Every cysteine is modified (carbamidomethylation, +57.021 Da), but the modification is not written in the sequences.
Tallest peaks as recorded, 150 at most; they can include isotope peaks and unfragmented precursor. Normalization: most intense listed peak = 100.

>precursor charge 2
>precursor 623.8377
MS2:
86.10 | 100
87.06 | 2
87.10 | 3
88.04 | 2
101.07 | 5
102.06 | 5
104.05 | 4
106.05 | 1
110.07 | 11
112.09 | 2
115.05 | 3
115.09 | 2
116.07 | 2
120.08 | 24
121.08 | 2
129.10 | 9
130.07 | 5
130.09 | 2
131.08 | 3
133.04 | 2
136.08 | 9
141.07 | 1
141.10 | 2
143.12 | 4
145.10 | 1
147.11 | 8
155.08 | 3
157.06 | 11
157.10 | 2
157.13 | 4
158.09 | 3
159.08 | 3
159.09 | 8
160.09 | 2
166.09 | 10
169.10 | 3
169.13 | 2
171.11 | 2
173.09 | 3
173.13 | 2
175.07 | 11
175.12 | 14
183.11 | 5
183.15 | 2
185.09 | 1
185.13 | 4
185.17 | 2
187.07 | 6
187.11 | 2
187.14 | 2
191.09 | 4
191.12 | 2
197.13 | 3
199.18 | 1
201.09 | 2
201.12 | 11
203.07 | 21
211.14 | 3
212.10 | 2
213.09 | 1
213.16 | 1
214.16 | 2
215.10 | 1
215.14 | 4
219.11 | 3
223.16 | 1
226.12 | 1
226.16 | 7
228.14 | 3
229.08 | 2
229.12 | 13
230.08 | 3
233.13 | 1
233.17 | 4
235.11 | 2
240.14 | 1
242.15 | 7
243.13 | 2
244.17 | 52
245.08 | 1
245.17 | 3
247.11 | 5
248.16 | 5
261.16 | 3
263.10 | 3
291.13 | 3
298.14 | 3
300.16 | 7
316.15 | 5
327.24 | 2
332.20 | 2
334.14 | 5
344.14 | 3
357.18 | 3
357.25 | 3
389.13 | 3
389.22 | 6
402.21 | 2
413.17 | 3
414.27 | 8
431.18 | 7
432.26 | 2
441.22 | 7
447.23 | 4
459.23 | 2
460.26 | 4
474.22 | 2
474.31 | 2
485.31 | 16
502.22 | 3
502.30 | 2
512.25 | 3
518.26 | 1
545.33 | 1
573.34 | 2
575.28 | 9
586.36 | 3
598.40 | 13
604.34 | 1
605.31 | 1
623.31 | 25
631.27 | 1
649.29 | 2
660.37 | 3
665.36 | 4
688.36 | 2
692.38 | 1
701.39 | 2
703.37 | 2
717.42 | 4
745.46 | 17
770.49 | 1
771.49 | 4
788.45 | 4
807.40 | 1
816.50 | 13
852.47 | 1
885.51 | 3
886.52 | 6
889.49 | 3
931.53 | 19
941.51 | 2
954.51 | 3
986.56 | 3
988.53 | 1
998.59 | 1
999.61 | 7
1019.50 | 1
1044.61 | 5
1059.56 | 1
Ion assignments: y1 +K at 147.11 | y2 +P at 244.17 | y3 +L at 357.25 | y4 +G at 414.27 | y5 +A at 485.31 | y6 +I at 598.40 | y7 +F at 745.46 | y8 +A at 816.50 | y9 +D at 931.53 | y10 +L at 1044.61 | b2 +SD at 203.07 | b3 +L at 316.15 | b4 +D at 431.18 | b5 +A at 502.22 | b6 +F at 649.29 | y1-H2O at 129.10 | y1-NH3 at 130.09 | y2-H2O at 226.16 | b3-H2O at 298.14 | b4-H2O at 413.17 | b6-H2O at 631.27 | a2 at 175.07 | a5 at 474.22 | int(GL-CO) at 143.12 | int(IA-CO) at 157.13 | int(DA-CO) at 159.08 | int(GL) at 171.11 | int(LP-CO) at 183.15 | int(IA) at 185.13 | int(DA) at 187.07 | int(AF-CO) at 191.12 | int(DL-CO) at 201.12 | int(LP) at 211.14 | int(AF) at 219.11 | int(DL) at 229.12 | int(FI-CO) at 233.17 | int(IAG) at 242.15 | int(FI) at 261.16 | int(LDA) at 300.16 | int(AFI) at 332.20 | int(DAF) at 334.14 | int(DLD) at 344.14 | int(FIAG) at 389.22 | int(LDAF) at 447.23 | imm(L/I) at 86.10 | imm(D) at 88.04 | imm(F) at 120.08 | imm(L/I) isotope at 87.10 | imm(F) isotope at 121.08 | y2 isotope at 245.17
Candidate: SDLDAFIAGLPK [0.99]
Modified residues: none
Molecular formula: C57H91N13O18
Theoretical neutral mass: 1245.6605 Da
Matched intensity: 59%
Bonds covered: 10 of 11
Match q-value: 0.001
Termini: one end was not made by the enzyme
Residues the ladder does not order: S1-D2

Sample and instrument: This one is from Streptomyces rimosus subsp. rimosus. Experimental condition: material: cells. The enzyme used for digestion was trypsin. Source instrument: Q Exactive HF. Charge deconvolution was applied to those fragments whose charge was readable.